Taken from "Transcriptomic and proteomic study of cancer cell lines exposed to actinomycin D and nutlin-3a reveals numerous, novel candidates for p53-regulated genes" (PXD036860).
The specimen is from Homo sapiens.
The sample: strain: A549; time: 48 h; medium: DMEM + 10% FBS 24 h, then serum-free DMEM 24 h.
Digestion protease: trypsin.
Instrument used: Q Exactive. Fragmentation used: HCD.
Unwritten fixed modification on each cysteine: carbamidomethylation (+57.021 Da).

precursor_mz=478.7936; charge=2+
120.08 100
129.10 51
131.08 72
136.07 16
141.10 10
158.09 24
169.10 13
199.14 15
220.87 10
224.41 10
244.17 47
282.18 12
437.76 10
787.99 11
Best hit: KVIEDKPK
Estimated confidence: 60%
Not ruled out: other (prob. 40%)
Peak annotations: 129.10 y1-18 | 244.17 y2